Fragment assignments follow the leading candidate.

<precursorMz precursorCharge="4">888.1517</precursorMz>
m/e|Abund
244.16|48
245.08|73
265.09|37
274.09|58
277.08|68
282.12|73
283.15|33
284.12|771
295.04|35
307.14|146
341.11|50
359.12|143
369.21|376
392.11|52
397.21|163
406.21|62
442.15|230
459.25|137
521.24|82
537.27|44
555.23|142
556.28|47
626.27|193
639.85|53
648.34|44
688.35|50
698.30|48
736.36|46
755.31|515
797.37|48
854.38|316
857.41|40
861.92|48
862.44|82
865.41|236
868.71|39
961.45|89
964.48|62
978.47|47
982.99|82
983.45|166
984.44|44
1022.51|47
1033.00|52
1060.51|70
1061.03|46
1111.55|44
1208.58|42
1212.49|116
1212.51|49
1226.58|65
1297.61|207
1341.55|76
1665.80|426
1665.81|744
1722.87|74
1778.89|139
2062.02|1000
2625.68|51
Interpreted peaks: 307.14 is y2 | 406.21 is y3 | 521.24 is y4 | 736.36 is y6 | 865.41 is y7 | 964.48 is y8 | 1111.55 is y9 | 556.28 is y9++ | 1226.58 is y10 | 1297.61 is y11 | 1665.81 is y15 | 1778.89 is y16 | 982.99 is y18++ | 2062.02 is y19 | 282.12 is b2 | 442.15 is b3 | 555.23 is b4 | 626.27 is b5 | 755.31 is b6 | 854.38 is b7 | 1212.49 is b10 | 1341.55 is b11 | 1022.51 is y19-H2O++ | 245.08 is int(DE) | 277.08 is int(EM[+15.9949]) | 284.12 is int(PAD) | 341.11 is int(END-H2O) | 359.12 is int(END) | 369.21 is int(PSLA) | 392.11 is int(DEM[+15.9949]) | 397.21 is int(PADL)
Likeliest peptide: [+57.0215]-SHC[+57.0215]IAEVENDEM[+15.9949]PADLPSLAADFVESKDVC[+57.0215]K (prob. 0.55) / SH[+57.0215]C[+57.0215]IAEVENDEM[+15.9949]PADLPSLAADFVESKDVC[+57.0215]K (prob. 0.15)
Measured neutral mass: 3548.578 Da

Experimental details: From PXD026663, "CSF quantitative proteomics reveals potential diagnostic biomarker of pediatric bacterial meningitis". The sample was prepared from Homo sapiens. Conditions of this sample: material: cerebrospinal fluid. Enzymatic digestion was performed using trypsin. MS/MS acquired on Q Exactive. Fragment peaks have been charge-reduced to 1+ wherever their charge could be determined.